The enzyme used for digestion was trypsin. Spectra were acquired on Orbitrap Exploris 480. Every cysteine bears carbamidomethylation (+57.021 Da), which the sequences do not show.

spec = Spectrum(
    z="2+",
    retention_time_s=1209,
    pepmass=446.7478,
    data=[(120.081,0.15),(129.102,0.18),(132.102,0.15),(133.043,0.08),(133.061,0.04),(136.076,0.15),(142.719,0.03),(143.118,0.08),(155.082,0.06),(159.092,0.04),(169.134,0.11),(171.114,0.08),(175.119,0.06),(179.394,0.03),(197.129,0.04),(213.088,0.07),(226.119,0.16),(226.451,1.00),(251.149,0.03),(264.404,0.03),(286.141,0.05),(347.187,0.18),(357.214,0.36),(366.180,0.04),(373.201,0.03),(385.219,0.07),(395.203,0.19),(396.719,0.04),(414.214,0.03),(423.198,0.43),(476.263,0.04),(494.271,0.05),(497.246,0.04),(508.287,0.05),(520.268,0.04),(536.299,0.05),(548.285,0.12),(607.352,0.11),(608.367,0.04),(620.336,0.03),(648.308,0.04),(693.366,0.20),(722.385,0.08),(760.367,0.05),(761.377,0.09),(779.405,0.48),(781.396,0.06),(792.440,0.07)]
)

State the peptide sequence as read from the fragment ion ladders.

The precursor ion at m/z 446.7478 carries charge 2+, so its neutral mass is 891.481 Da.

Series: y; read from: C-terminus; start: water plus a proton (19.018):
y1 132.102: +113.084 = L/I
y3 357.214: +225.112 = a mass that would fit P + Q
y4 494.271: +137.057 = H
y5 607.352: +113.081 = L/I
y6 722.385: +115.033 = D
y7 779.405: +57.020 = G
From the last y ion to the intact peptide (MH+): 113.08 = L/I

From the N-terminus, the b series, with one proton (1.007) as its origin:
b2 171.114: +170.107 = a mass that would fit A + V, or G + L/I
b3 286.141: +115.027 = D

These singly charged ions give only part of the sequence: LGDLH[gap 225.112]L. Each L may be isoleucine.

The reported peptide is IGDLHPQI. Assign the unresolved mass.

Gap 225.112 -> PQ (225.111)
Peptide mass: 891.481 Da (calculated).

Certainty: firm
Fragment annotation:
m/z 132.102: y1 +I
m/z 357.214: y3 +PQ
m/z 494.271: y4 +H
m/z 607.352: y5 +L
m/z 722.385: y6 +D
m/z 779.405: y7 +G
m/z 171.114: b2 +IG
m/z 286.141: b3 +D
m/z 476.263: y4-H2O
m/z 143.118: a2
m/z 366.180: int(DLH)
m/z 423.198: int(GDLH)